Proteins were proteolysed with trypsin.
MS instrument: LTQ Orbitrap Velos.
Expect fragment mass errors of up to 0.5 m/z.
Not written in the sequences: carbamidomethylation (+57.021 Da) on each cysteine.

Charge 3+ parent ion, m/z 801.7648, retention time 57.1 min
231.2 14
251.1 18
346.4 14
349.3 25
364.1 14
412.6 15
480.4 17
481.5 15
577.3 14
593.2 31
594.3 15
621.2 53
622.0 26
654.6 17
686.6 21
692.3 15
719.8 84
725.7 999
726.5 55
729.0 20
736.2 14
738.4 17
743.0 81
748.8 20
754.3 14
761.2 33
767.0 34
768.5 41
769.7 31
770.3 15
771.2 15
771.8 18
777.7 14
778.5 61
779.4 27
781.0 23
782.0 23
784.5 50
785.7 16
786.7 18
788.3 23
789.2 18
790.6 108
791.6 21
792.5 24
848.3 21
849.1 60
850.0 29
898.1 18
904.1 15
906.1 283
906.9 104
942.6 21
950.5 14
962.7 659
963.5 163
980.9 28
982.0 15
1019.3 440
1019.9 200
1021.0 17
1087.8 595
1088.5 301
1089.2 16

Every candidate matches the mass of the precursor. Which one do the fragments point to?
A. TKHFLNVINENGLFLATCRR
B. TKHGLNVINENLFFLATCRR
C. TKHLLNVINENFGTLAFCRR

C fits best. Counting the matched b and y ions gives 5 for A, 4 for B and 12 for C.

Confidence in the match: almost certain, 99%
Annotated peaks: [(349.3, "b(3)-H2O"), (719.8, "y(18)-H2O³⁺ or y(18)-NH3³⁺"), (725.7, "y(18)³⁺"), (743.0, "y(12)²⁺"), (778.5, "a(7)"), (790.6, "y(13)-H2O²⁺"), (849.1, "y(14)²⁺"), (906.1, "y(15)²⁺"), (962.7, "y(16)²⁺"), (1019.3, "y(17)²⁺"), (1087.8, "y(18)²⁺")]